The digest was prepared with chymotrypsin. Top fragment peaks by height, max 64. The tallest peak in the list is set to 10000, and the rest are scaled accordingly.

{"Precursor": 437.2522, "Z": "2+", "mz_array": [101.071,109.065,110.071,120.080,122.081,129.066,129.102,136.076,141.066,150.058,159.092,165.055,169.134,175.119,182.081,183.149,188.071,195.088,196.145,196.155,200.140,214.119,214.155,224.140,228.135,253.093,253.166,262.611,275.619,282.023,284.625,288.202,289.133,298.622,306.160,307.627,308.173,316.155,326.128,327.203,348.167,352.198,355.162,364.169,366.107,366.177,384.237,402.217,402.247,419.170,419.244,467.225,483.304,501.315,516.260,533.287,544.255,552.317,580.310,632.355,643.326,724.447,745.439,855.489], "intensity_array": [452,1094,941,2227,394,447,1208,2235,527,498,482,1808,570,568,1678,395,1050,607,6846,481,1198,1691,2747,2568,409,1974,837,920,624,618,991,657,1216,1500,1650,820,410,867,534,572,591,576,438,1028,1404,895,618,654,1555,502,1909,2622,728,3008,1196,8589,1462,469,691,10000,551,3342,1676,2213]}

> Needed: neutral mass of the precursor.
Multiplying (m/z − 1.00728) by 2 gives a neutral mass of 872.490 Da.

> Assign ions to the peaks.
632.355 y5 | 533.287 y4 | 724.447 b6 | 214.155 a2 | 224.140 b2-H2O | 419.244 y3 | 745.439 y6 | 306.160 y2 | 289.133 y2-NH3 | 516.260 y4-NH3 | 483.304 int. VNIR | 402.217 y3-NH3 | 384.237 int. NIR | 327.203 int. LVN | 150.058 y1 | 101.071 a1

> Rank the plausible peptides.
QLVNIRM
Estimated confidence: very strong

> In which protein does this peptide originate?
Vitellogenin-2 (vit-2, P05690), residues 71 to 77.

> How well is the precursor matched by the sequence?
Referenced to the computed m/z of 437.2524, the error is -0.4 ppm.